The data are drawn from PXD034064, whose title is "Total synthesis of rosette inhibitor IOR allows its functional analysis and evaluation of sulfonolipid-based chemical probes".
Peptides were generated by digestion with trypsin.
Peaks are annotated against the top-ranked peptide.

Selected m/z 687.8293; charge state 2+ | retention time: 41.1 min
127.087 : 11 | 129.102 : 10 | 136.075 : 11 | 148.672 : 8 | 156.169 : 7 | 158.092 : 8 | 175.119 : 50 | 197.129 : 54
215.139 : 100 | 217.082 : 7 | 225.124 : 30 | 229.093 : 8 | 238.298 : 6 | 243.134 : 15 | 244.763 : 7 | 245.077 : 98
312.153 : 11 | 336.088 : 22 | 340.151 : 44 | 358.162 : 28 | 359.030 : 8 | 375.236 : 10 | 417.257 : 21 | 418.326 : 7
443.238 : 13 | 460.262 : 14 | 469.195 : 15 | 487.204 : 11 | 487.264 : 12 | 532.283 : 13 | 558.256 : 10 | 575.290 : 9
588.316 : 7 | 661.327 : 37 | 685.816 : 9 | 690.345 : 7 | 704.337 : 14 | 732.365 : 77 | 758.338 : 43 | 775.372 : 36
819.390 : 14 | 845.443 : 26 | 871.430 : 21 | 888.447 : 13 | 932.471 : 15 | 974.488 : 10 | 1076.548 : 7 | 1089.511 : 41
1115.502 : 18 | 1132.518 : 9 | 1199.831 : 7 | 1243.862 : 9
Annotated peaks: y1 at 175.12 | y3 at 460.26 | y4 at 575.29 | y5 at 704.34 | y6 at 775.37 | y7 at 888.45 | y9 at 1132.52 | b2 at 243.13 | b3 at 358.16 | b4 at 487.20 | y1-NH3 at 158.09 | y3-NH3 at 443.24 | y4-NH3 at 558.26 | y6-NH3 at 758.34 | y7-NH3 at 871.43 | y9-NH3 at 1115.50 | b2-H2O at 225.12 | b3-H2O at 340.15 | b4-H2O at 469.20 | a2 at 215.14 | internal DE-CO at 217.08 | internal DE at 245.08
Top candidate: EIDELAEDNK[+43.0058]R
Probability: 0.85
PTMs: carbamylation on K10
Share of listed intensity explained: 55%
Bond coverage: 8 of 10
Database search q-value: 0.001
Order taken from the database: E1-I2, N9-K10